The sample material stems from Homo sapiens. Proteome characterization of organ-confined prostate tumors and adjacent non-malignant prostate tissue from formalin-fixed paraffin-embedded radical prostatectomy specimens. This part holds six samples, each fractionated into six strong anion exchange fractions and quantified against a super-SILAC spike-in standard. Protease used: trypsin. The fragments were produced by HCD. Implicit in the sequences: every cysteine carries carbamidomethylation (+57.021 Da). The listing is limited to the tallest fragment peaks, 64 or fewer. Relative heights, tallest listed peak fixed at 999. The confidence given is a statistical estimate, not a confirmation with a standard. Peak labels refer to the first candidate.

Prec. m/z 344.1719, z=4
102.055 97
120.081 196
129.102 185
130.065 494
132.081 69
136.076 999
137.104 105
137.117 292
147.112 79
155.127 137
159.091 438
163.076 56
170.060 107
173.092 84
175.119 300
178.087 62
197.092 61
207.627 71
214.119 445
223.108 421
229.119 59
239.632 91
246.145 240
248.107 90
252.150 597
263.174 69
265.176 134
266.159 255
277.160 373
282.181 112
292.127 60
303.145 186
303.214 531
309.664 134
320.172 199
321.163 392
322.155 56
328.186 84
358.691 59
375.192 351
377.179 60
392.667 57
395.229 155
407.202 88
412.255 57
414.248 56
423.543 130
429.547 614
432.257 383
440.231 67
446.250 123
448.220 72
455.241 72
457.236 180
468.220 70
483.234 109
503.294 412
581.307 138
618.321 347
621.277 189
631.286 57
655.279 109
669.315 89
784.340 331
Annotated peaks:
Imm-E: 102.06
Imm-Y: 136.08
Imm-W: 159.09
y1+: 175.12
y3-H2O++: 207.63
a2+: 223.11
y4++: 252.15
y2+: 303.21
y5++: 309.66
internal YR: 320.17
y8+++: 375.19
b3+: 407.20
y3-H2O+: 414.25
y9+++: 429.55
y3+: 432.26
internal YRY: 483.23
y4+: 503.29
y5+: 618.32
internal RYWD: 621.28
internal YRYW: 669.32
Candidate peptides:
1. SYRYWDAEKR | 99%
Mods: none; Formula: C62H88N18O18; Bond coverage: 8 of 9; From protein: Aspartate aminotransferase, cytoplasmic (GOT1, P17174); Protein's organism: Homo sapiens; Order not shown by the fragments: Y4-W5